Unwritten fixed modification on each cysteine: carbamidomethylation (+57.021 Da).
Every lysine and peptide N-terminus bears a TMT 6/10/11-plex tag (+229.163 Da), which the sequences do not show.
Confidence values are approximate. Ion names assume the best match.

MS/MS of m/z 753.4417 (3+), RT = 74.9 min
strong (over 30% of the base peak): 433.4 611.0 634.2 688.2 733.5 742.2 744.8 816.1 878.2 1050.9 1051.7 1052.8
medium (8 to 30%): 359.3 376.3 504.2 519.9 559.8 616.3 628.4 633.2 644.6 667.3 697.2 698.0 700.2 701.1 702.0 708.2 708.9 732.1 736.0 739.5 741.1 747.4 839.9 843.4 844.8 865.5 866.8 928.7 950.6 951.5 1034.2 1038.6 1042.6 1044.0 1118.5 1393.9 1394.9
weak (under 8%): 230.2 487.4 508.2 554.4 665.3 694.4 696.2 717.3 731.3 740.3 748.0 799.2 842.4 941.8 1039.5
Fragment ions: y14^3+ at 634.2, y8^2+ at 611.0, y5^2+ at 433.4, b13^2+ at 878.2, y12^2+ at 816.1, y14^2+ at 950.6, y2 at 504.2, y5 at 865.5, b7^2+ at 519.9, prec-H2O^3+ at 747.4, b10 at 1393.9, y1 at 376.3, b9^2+ at 633.2, y10^2+ at 732.1, b7 at 1038.6, b3 at 628.4, b10 isotope at 1394.9, b1 or y1-NH3 at 359.3, b7 isotope at 1039.5, y2-NH3 at 487.4, y7^2+ at 554.4
Top candidate: EIRPALELLEPIEQK + a sodium ion in place of a proton (+21.982 Da) (site open)
Posterior probability: 0.90
Taxon: Homo sapiens | Neutral mass: 2257.303 Da

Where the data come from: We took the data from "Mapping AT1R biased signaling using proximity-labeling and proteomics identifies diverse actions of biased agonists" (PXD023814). The sample was obtained from Homo sapiens. Doxycycline-induced AT1R-APEX cells, biotin-phenol/H2O2 labeling, TCA precipitation, streptavidin enrichment, LysC/trypsin on-bead digestion, SL-TMT labeling and pooling, Sep-Pak C18; Orbitrap Fusion / Fusion Lumos LC-MS/MS. Recorded for this sample: material: cells (streptavidin-enriched proximity-labeled proteins); genotype: doxycycline-inducible AT1R-APEX overexpression; extract: biotin-streptavidin enrichment; method: TMT multiplexed labeling, Orbitrap. Proteolysis was carried out with trypsin. The experiment used CID for fragmentation. The fragment scans are low resolution (about ±0.5 m/z).